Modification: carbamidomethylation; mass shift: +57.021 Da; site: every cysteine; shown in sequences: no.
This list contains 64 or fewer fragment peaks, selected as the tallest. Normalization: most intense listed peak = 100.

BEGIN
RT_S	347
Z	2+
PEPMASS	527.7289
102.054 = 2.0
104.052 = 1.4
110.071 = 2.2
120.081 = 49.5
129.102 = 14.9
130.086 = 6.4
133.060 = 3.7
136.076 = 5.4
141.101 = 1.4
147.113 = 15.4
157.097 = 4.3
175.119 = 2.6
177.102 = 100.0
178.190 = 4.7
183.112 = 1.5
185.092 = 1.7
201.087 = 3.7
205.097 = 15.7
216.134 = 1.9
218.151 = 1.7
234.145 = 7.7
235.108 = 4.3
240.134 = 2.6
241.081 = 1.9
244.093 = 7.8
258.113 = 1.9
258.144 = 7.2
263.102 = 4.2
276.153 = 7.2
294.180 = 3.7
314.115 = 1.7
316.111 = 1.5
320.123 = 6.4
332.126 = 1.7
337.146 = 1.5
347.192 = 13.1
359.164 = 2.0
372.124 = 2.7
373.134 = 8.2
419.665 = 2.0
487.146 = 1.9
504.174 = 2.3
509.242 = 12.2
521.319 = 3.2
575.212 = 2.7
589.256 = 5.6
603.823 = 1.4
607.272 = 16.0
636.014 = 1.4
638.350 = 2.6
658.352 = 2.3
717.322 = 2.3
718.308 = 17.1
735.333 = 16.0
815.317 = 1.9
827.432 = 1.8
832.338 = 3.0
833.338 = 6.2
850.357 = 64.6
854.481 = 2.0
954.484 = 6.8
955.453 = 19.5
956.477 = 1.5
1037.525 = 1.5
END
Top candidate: GFDQEMAEK
Est. probability: 0.99
Also possible: n/a
PTMs: none
Calculated mass: 1053.4437 Da
Mass error: -0.4 ppm
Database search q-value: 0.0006
Explained peaks: imm E 102.054; imm M 104.052; imm F 120.081; y1-H2O 129.102; y1-NH3 130.086; y1 147.113; a2 177.102; internal AE 201.087; b2 205.097; internal FD-CO 235.108; internal DQ 244.093; y2-H2O 258.144; internal FD 263.102; y2 276.153; internal EMA-H2O 314.115; b3 320.123; internal EMA 332.126; y3 347.192; y6-H2O++ 359.164; internal DQE 373.134; internal DQEM 504.174; y5 607.272; y6-H2O 717.322; y6-NH3 718.308; y6 735.333; y7-NH3 833.338; y7 850.357

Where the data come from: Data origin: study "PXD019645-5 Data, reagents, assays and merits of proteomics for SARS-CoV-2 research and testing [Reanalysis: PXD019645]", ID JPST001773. The digestion used trypsin. Mass spectrometer used: Orbitrap Fusion Lumos.